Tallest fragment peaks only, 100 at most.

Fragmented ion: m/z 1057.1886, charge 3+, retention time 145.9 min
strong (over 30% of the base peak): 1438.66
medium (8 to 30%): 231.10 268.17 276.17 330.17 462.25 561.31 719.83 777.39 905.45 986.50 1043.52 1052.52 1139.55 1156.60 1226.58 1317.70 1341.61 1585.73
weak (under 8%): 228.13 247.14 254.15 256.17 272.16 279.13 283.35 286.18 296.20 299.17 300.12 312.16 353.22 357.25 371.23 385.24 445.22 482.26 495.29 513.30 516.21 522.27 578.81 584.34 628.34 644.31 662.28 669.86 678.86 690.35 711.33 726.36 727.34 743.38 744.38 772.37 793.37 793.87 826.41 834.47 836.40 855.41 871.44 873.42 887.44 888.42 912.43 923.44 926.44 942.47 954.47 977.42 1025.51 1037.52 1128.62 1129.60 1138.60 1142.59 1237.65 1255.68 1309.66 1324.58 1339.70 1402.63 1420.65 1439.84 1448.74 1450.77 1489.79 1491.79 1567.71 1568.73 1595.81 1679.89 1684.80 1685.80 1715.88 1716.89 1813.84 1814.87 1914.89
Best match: LTAVQAC(cam)ELGLVTEVFPDSSFQSEVWTR - very high
Mods: carbamidomethylation on C7; Chemical formula: C141H217N35O46S; Explained intensity: 77%; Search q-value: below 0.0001; Protein's organism: Dicentrarchus labrax; Order taken from the database: L1-A3, T27-R28
Marked peaks: 1438.66 y12; 1585.73 y13; 1226.58 y10; 1043.52 b10; 462.25 y3; 1156.60 b11; 777.39 y6; 905.45 y7; 231.10 internal-TE; 1341.61 y11; 561.31 y4; 1139.55 y9; 719.83 y12^2+; 268.17 b3-18; 1052.52 y8; 330.17 internal-VTE; 276.17 y2; 986.50 b9; 1025.51 b10-18; 300.12 internal-PDS; 1237.65 b12-18; 1685.80 y14 13C; 513.30 b5; 385.24 b4; 793.87 y13^2+ 13C; 357.25 a4; 1138.60 b11-18; 1255.68 b12; 662.28 internal-PDSSFQ; 873.42 b8; 1420.65 y12-18; 1684.80 y14; 793.37 y13^2+; 312.16 internal-VTE-18; 584.34 b6; 855.41 b8-18; 1813.84 y15; 254.15 internal-TAV-18; 286.18 b3; 299.17 internal-AVQ; 690.35 y5; 744.38 b7; 272.16 internal-TAV; 495.29 b5-18; 887.44 y7-18; 1914.89 y16; 888.42 y7-17; 727.34 b7-17; 1339.70 b13-17; 726.36 b7-18; 1324.58 y11-17; 1567.71 y13-18; 371.23 internal-GLVT; 445.22 y3-17; 228.13 internal-VQ; 247.14 internal-VF

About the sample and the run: Biological source: Dicentrarchus labrax. Sample details: material: liver; time: 85 days of feeding. Proteins were cut into peptides with trypsin. These spectra were measured on Q Exactive.